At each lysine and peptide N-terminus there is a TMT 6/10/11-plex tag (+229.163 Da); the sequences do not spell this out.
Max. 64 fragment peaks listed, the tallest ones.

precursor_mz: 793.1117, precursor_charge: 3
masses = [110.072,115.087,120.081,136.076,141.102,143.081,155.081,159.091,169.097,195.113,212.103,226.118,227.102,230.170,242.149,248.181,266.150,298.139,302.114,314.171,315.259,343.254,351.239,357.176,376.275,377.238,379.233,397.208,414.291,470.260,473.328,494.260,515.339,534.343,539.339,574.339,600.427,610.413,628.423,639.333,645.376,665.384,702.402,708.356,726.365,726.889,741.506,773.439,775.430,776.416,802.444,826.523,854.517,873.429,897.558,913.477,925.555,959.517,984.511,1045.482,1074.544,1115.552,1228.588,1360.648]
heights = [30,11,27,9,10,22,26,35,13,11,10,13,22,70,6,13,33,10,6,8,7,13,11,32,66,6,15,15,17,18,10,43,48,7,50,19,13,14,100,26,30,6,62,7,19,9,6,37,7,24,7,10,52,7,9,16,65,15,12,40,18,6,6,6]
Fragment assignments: {"376.275": "y1 +K", "539.339": "y2 +Y", "702.402": "y3 +Y", "773.439": "y4 +A", "959.517": "y5 +W", "1074.544": "y6 +D", "726.889": "y10^2", "343.254": "b1 +L", "414.291": "b2 +A", "515.339": "b3 +T", "628.423": "b4 +L", "854.517": "b6 +PE", "925.555": "b7 +A", "610.413": "b4-18", "315.259": "a1", "600.427": "a4", "826.523": "a6", "897.558": "a7", "141.102": "internal AP-28", "169.097": "internal AP", "195.113": "internal PP", "227.102": "internal PE", "266.150": "internal APP", "298.139": "internal PEA", "302.114": "internal DW", "379.233": "internal PPAI", "397.208": "internal PAID", "494.260": "internal PPAID", "136.076": "imm Y", "159.091": "imm W", "230.170": "cleaved tag"}
Peptide: LATLPEAPPAIDWAYYK (0.99)
Mods: only the fixed ones | Formula: C109[13C]8H175N21[15N]2O29 | Calculated monoisotopic mass: 2376.3135 Da | Mass error: -0.1 ppm | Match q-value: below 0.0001 | From protein: ATP synthase peripheral stalk subunit d (ATP5PD, A0A9L0TAI0) | Location: 80-96 | Taxon: Equus caballus | Stretches of unproven order: P5-E6, P8-I11

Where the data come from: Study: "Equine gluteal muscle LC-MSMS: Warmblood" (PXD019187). Sampled organism(s): Equus caballus. Sample conditions: strain: Warmblood; material: gluteus medius muscle; mixed groups: myofibrillar myopathy and control horses in one TMT10 set; extract: RIPA buffer protein extract, tryptic peptides. The proteins had been digested by trypsin. The peptides were measured on Q Exactive HF.